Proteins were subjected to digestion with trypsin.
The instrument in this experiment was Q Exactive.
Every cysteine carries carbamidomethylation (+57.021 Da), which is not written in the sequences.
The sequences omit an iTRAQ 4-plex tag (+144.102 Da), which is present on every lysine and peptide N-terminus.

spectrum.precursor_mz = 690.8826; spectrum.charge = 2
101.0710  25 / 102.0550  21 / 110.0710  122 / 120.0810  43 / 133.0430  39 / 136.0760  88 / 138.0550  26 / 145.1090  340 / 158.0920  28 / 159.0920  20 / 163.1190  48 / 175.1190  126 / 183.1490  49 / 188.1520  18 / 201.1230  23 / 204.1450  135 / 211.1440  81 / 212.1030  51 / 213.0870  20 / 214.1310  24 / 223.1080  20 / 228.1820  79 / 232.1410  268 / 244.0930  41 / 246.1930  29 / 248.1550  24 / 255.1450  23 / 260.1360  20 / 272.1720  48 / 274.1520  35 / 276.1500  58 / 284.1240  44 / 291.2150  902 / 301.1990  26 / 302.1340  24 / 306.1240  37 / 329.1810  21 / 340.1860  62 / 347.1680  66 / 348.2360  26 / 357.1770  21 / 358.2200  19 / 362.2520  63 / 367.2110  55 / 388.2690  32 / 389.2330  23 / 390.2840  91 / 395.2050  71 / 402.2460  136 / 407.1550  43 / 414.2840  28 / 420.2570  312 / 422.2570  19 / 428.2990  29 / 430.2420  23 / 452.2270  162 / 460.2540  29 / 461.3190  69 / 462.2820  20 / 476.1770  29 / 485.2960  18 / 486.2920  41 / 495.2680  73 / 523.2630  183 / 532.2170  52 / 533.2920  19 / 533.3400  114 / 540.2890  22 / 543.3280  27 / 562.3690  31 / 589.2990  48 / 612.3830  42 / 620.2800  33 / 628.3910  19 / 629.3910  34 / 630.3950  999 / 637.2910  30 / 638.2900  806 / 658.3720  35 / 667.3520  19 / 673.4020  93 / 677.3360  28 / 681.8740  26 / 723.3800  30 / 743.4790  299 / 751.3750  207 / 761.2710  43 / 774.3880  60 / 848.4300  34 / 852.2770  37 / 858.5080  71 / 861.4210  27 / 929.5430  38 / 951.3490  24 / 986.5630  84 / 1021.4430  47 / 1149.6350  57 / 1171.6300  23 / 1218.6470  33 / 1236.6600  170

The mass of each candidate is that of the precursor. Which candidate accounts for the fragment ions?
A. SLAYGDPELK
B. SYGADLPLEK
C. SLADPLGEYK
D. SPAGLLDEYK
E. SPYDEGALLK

Candidate B.

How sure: 0.99
Peak labels: 291.2150 -> y1, 420.2570 -> y2, 533.3400 -> y3, 630.3950 -> y4, 743.4790 -> y5, 858.5080 -> y6, 929.5430 -> y7, 986.5630 -> y8, 1149.6350 -> y9, 232.1410 -> b1, 395.2050 -> b2, 452.2270 -> b3, 523.2630 -> b4, 638.2900 -> b5, 751.3750 -> b6, 848.4300 -> b7, 402.2460 -> y2-18, 612.3830 -> y4-18, 620.2800 -> b5-18, 204.1450 -> a1, 367.2110 -> a2, 495.2680 -> a4, 723.3800 -> a6, 681.8740 -> precursor-18^2+, 183.1490 -> int(LP-28), 211.1440 -> int(LP), 244.0930 -> int(GAD), 340.1860 -> int(PLE), 357.1770 -> int(GADL), 407.1550 -> int(YGAD), 102.0550 -> E immonium, 136.0760 -> Y immonium, 145.1090 -> cleaved tag